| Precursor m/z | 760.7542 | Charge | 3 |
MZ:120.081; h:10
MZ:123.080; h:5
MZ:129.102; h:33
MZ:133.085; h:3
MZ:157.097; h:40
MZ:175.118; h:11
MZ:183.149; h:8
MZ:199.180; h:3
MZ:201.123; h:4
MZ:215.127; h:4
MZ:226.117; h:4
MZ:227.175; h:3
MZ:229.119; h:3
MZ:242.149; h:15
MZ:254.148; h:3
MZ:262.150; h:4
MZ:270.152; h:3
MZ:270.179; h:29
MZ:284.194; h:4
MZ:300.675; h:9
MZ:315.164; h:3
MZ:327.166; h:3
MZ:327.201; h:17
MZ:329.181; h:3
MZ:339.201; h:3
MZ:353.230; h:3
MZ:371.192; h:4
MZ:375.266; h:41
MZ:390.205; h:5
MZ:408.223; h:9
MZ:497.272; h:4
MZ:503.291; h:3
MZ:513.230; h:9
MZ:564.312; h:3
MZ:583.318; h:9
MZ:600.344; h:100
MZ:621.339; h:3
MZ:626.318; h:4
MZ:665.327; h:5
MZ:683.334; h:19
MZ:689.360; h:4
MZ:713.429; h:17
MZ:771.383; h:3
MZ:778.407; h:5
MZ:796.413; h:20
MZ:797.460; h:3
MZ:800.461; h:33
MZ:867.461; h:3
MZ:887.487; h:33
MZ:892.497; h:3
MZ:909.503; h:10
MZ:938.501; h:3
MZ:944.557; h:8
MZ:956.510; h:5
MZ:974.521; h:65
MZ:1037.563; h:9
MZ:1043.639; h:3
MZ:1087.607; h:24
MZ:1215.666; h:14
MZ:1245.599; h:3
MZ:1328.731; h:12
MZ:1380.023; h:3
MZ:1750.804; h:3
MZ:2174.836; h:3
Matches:
- [Carbamyl]-LLGPSAAADILQLSSSLPLQSR - high
Modifications: carbamylation on the N-terminus
Mass error: -3.4 ppm
Matched intensity: 70%
Backbone bonds with an ion: 15 of 21
Species: Homo sapiens
Identified fragments:
  129.102 a1
  157.097 b1
  175.118 y1
  199.180 internal IL-CO
  201.123 internal LS
  227.175 internal IL
  229.119 internal DI
  242.149 internal LQ
  262.150 y2
  270.179 b2
  300.675 y5 2+
  327.166 internal PSAA
  327.201 b3
  329.181 internal QLS
  339.201 internal PLQ
  371.192 internal AADI
  390.205 y3
  503.291 y4
  513.230 internal PSAAAD
  564.312 b6-H2O
  583.318 y5-NH3
  600.344 y5
  713.429 y6
  800.461 y7
  887.487 y8
  956.510 y9-H2O
  974.521 y9
  1087.607 y10
  1215.666 y11
  1328.731 y12

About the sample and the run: Sample organism: Homo sapiens. Sample conditions: run type: fraction series; strain: HEK293; material: cells; dose: 1 mg peptide; fraction: 01. Proteins were cut into peptides with trypsin. The technique used to fragment the peptides was HCD.